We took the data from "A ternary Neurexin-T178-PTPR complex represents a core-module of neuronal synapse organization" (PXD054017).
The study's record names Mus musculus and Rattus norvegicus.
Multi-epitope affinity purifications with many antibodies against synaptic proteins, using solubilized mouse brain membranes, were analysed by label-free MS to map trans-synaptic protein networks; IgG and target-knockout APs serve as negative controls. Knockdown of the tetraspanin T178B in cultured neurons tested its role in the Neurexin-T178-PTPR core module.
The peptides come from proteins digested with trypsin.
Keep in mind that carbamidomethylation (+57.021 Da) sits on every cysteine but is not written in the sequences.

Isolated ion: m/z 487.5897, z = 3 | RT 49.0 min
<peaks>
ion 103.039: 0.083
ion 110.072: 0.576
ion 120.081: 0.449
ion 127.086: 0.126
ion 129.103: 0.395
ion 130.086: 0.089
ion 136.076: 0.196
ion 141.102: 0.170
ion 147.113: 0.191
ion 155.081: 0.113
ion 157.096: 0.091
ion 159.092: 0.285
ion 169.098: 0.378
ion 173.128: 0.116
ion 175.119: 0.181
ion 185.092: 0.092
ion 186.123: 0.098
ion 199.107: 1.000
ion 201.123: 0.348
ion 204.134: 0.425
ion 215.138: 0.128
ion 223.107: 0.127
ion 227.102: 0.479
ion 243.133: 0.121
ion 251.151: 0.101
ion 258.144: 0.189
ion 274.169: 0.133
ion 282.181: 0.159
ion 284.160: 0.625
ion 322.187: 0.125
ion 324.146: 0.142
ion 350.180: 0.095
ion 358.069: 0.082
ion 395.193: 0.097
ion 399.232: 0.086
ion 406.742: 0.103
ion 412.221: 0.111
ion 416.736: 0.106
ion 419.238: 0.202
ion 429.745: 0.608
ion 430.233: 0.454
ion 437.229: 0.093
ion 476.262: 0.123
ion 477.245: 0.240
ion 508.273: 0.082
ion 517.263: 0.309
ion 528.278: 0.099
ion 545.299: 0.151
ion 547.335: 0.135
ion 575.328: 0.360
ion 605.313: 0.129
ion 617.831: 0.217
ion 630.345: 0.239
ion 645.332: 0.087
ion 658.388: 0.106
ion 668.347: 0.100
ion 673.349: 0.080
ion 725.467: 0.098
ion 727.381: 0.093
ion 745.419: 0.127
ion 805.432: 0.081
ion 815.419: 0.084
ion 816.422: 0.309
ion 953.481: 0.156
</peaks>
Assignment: PEPAIHWISPEGK (prob. 99%)
Mods: none
Elemental formula: C68H101N17O19
Calculated monoisotopic mass: 1459.7460 Da
Mass error: +0.9 ppm
Intensity explained: 60%
Bond coverage: 9 of 12
Observed mass: 1459.747 Da
Termini: one end was not made by the enzyme
What each peak is: 110.072 [imm. H] | 129.103 [y(1)-H2O] | 130.086 [y(1)-NH3] | 141.102 [int(PA-CO)] | 147.113 [y(1)] | 157.096 [int(SP-CO)] | 159.092 [imm. W] | 169.098 [int(PA)] | 173.128 [int(IS-CO)] | 185.092 [int(SP)] | 186.123 [y(2)-H2O] | 199.107 [a(2)] | 201.123 [int(IS)] | 204.134 [y(2)] | 227.102 [b(2)] | 251.151 [int(IH)] | 282.181 [int(PAI)] | 322.187 [int(AIH)] | 324.146 [int(HW)] | 395.193 [b(4)] | 412.221 [y(4)-H2O] | 419.238 [int(PAIH)] | 430.233 [y(4)] | 437.229 [int(IHW)] | 477.245 [y(8)²⁺] | 508.273 [b(5)] | 517.263 [y(5)] | 617.831 [y(11)²⁺] | 630.345 [y(6)] | 645.332 [b(6)] | 673.349 [y(12)-H2O²⁺] | 816.422 [y(7)] | 953.481 [y(8)]